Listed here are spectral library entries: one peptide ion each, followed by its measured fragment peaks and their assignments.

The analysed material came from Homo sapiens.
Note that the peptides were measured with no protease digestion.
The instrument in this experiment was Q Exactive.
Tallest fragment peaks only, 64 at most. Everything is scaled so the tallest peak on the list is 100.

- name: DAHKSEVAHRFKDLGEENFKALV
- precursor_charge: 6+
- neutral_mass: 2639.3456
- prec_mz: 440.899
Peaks
- 102.055/13% = immonium E
- 110.072/18% = immonium H
- 118.086/31% = y1
- 120.081/54% = immonium F
- 129.102/100%
- 136.075/7%
- 155.117/9%
- 157.133/7%
- 159.076/12% = a2
- 186.123/9%
- 187.071/7% = b2
- 197.164/3%
- 199.180/4%
- 201.123/4%
- 228.170/5%
- 276.171/3% = int(FK)
- 285.229/3%
- 306.119/4% = b3-H2O
- 324.129/11% = b3
- 370.189/4%
- 430.301/6% = y4
- 432.298/4%
- 452.224/6% = b4
- 544.933/4%
- 640.449/10%
- 776.360/3%
- 783.471/5%
- 832.434/5%
- 974.587/42%
- 975.471/5% = b9
- 1089.615/52%
- 1094.621/10%
- 1245.702/27%
- 1344.775/37%
- 1472.870/11%
- 1473.873/11%
- 1521.752/23% = b13
- 1571.937/18%
- 1606.845/11% = a14
- 1626.827/6%
- 1634.833/26% = b14
- 1658.981/11%
- 1740.031/7%
- 1757.060/35%
- 1758.063/72%
- 1792.911/14% = a16
- 1820.889/45% = b16
- 1931.933/18% = b17-H2O
- 1949.943/34% = b17
- 2028.934/11%
- 2045.960/36% = b18-H2O
- 2063.988/75% = b18
- 2166.032/14%
- 2183.056/18% = a19
- 2194.023/24% = b19-NH3
- 2206.108/18%
- 2211.059/42% = b19
- 2228.077/27%
- 2322.128/17% = b20-NH3
- 2392.168/99% = b21-H2O
- 2410.184/54% = b21
- 2410.204/17%
- 2460.240/17%
- 2477.244/24%
Conf.: 99%

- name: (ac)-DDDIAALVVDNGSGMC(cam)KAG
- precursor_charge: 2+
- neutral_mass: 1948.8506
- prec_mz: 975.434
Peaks
- 101.070/5%
- 102.056/5%
- 110.072/24%
- 120.081/32%
- 129.102/54%
- 133.043/4% = immonium C(cam)
- 136.076/16%
- 143.118/4%
- 155.082/4%
- 158.045/5% = b1
- 159.092/7%
- 169.097/4%
- 171.113/4%
- 173.129/5%
- 179.049/5%
- 183.150/4%
- 185.165/9% = int(LV-CO)
- 186.123/4%
- 187.108/5%
- 197.129/5%
- 201.124/7%
- 211.144/5%
- 212.103/5%
- 213.159/8% = int(LV)
- 216.098/4%
- 231.061/12% = int(DD)
- 240.135/4%
- 256.166/7% = int(IAA)
- 266.081/4%
- 273.072/7% = b2
- 275.172/11% = y3
- 289.133/14% = int(C(cam)K)
- 369.249/5% = int(IAAL)
- 370.089/5% = b3-H2O
- 388.099/46% = b3
- 435.203/15% = y4
- 455.176/6%
- 473.189/27% = a4
- 483.172/5% = b4-H2O
- 501.182/76% = b4
- 554.208/5% = b5-H2O
- 572.221/100% = b5
- 623.264/10% = y6
- 643.257/96% = b6
- 710.292/5% = y7
- 756.340/39% = b7
- 767.315/8% = y8
- 855.408/18% = b8
- 881.357/12% = y9
- 966.514/4%
- 996.385/18% = y10
- 997.371/5%
- 1020.414/7%
- 1095.447/46% = y11
- 1119.478/4%
- 1161.566/5%
- 1190.619/4%
- 1194.522/41% = y12
- 1307.612/22% = y13
- 1378.655/13% = y14
- 1385.769/9%
- 1449.690/19% = y15
- 1948.080/38%
- 2209.156/4%
Conf.: 99%

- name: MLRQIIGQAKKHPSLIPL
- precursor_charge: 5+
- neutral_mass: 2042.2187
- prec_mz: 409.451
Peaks
- 104.053/9% = immonium M
- 110.071/2% = immonium H
- 120.081/2%
- 129.102/5%
- 132.102/2% = y1
- 136.076/2%
- 173.129/1%
- 186.086/1% = int(GQ)
- 199.180/2%
- 217.136/6% = a2
- 229.154/17% = y2
- 245.131/1% = b2
- 298.175/1% = int(PSL)
- 333.153/1%
- 343.222/2%
- 369.176/2%
- 370.255/1%
- 398.249/1% = int(LRQ)
- 401.234/1% = b3
- 529.290/7% = b4
- 597.348/2%
- 614.379/24% = a5
- 642.374/19% = b5
- 691.425/2%
- 727.462/5% = a6
- 728.441/1%
- 745.449/1%
- 755.458/5% = b6
- 762.456/3%
- 793.968/1%
- 794.470/1% = b7-H2O
- 812.479/2% = b7
- 818.989/2%
- 829.506/2%
- 919.546/3%
- 929.528/3%
- 947.540/11%
- 1032.628/13%
- 1060.616/17%
- 1145.711/7%
- 1173.705/8%
- 1255.758/1%
- 1273.776/1%
- 1386.819/3% = b12-H2O
- 1404.829/1% = b12
- 1457.866/9%
- 1473.882/1%
- 1517.895/2%
- 1542.953/15%
- 1552.930/12%
- 1570.929/37%
- 1588.899/9% = b14
- 1605.918/1%
- 1653.985/11%
- 1656.027/29%
- 1673.993/25% = a15
- 1683.975/3% = b15-H2O
- 1684.007/53%
- 1701.985/100% = b15
- 1739.078/6%
- 1767.064/7%
- 1770.061/4%
- 1787.072/21% = a16
- 1815.072/18% = b16
Conf.: 99%